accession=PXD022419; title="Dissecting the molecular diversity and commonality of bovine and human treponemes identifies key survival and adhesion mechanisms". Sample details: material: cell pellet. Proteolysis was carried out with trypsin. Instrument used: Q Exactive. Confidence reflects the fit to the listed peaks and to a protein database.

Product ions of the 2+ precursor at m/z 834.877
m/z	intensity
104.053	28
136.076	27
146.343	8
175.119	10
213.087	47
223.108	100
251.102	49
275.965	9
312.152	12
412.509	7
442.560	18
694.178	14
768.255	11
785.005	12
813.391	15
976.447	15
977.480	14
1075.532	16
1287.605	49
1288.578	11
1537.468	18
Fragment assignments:
  175.119 y(1) +R
  813.391 y(7)
  976.447 y(8) +Y
  1075.532 y(9) +V
  1287.605 y(11) +PD
  251.102 b(2) +SY
  223.108 a(2)
  213.087 int(PD)
  104.053 M immonium
  136.076 Y immonium
Sequences that fit: {"SYMPDVYTSTAFMR": "probable"}
Chemical formula: C74H109N17O23S2; Share of listed intensity explained: 73%; Cleavages seen: 6 of 13; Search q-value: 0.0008